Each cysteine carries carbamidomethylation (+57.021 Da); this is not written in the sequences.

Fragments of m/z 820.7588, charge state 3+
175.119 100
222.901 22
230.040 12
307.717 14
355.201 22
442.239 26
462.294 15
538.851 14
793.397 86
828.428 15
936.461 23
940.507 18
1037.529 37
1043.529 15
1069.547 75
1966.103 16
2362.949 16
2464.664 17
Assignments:
175.119: y1
936.461: y8
1037.529: y9
940.507: b8
1069.547: b9
Best match: IREIEEGIEPEKTEVVFGTER - 90%
Modified residues: none
Precursor mass error: +0.1 ppm
Protein match: histidine kinase (NVIE_030060, A0A060HP62)
Protein's organism: Nitrososphaera viennensis

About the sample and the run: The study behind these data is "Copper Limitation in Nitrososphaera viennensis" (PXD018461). Material from Nitrososphaera viennensis EN76 was analysed. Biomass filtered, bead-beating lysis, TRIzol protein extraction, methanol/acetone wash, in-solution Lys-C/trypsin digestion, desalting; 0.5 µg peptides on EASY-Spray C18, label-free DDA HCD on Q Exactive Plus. The digesting enzyme was trypsin. These spectra were measured on Q Exactive Plus. Multiply charged fragments may be listed at their singly charged m/z, since the data were charge-deconvoluted.